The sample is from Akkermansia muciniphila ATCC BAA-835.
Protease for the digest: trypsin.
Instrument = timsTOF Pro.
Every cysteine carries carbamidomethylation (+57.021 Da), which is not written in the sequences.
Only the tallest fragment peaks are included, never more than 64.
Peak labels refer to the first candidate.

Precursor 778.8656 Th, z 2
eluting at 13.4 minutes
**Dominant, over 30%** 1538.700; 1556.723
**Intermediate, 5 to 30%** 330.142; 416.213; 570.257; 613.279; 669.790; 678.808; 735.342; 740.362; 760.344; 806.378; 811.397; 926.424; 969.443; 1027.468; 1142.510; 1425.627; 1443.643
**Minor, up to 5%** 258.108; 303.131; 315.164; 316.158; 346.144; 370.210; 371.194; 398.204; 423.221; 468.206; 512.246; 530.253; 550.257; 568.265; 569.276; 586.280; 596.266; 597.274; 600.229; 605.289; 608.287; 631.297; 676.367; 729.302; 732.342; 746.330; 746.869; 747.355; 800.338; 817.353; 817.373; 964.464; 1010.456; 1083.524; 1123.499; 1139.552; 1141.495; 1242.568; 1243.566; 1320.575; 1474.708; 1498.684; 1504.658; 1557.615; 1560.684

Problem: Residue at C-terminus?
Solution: The residue is lysine (K).

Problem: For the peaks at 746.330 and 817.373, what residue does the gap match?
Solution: The gap comes to 71.043. The residue that fits is alanine (A), residue mass 71.037.

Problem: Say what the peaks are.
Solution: 423.221 = y3 +EFK, 570.257 = y4 +M(ox), 740.362 = y6 +GI, 811.397 = y7 +A, 926.424 = y8 +D, 1027.468 = y9 +T, 1242.568 = y11 +TN, 678.808 = y12++ +N, 1443.643 = y13 +S, 315.164 = b3 +LSN, 416.213 = b4 +T, 530.253 = b5 +N, 631.297 = b6 +T, 746.330 = b7 +D, 817.373 = b8 +A, 676.367 = y6-CH4SO, 1010.456 = y9-NH3, 1123.499 = y10-H2O, 613.279 = y11-NH3++, 1425.627 = y13-H2O, 398.204 = b4-H2O, 512.246 = b5-H2O, 729.302 = b7-NH3, 800.338 = b8-NH3, 746.869 = parent-CH4SO++, 1556.723 = parent, 303.131 = internal SNT, 330.142 = internal NTN, 1243.566 = y11 M+1

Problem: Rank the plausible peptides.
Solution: LSNTNTDAGIM(ox)EFK
Est. probability: 99%
Another precursor seems to contribute: EQSAGLYAQTMAER [z=2] - 258.108 = b2, 586.280 = b6, 735.342 = y6, 806.378 = y7, 969.443 = y8, 1139.552 = y10